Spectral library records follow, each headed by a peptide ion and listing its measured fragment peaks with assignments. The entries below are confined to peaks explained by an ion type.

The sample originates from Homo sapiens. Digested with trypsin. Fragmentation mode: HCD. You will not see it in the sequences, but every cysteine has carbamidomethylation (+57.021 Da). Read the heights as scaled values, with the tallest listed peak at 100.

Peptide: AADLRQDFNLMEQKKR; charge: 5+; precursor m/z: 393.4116
115.087,40 = a2
120.081,90 = F immonium
143.082,29 = b2
175.120,48 = y1
233.097,8 = ME-28 internal
258.110,17 = b3
261.091,6 = ME internal
280.189,6 = y4^2
303.215,31 = y2
335.705,74 = y5-18^2
344.710,31 = y5^2
385.219,7 = DLR internal
385.693,7 = b7^2
400.196,7 = RQD internal
410.231,100 = y6^2
431.310,30 = y3
466.774,37 = y7^2
513.280,36 = DLRQ internal
515.282,29 = y8-17^2
523.793,16 = y8^2
542.343,8 = y4-17
559.370,49 = y4
670.400,5 = y5-18
688.418,50 = y5
770.383,39 = b7
819.450,18 = y6
Reliability: 0.99

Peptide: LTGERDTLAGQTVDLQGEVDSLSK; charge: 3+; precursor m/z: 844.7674
129.066,4 = AG internal
129.103,5 = y1-18
130.087,4 = y1-17
147.113,9 = y1
173.128,8 = TV-28 internal
186.088,11 = GQ internal
187.144,11 = a2
201.124,19 = TV internal
215.139,10 = b2
229.119,18 = DL internal
230.112,4 = QT internal
234.145,21 = y2
257.124,5 = AGQ internal
316.150,11 = TVD internal
434.262,25 = y4
549.289,22 = y5
648.357,21 = y6
729.362,7 = b14^2
773.379,8 = b7
777.389,8 = y7
834.423,100 = y8
886.469,33 = b8
945.460,32 = y9-17
957.500,55 = b9
962.486,34 = y9
1014.521,29 = b10
1075.570,21 = y10
1142.573,28 = b11
1190.597,68 = y11
1226.605,8 = b12-17
1243.618,11 = b12
1289.646,18 = y12
Reliability: 0.99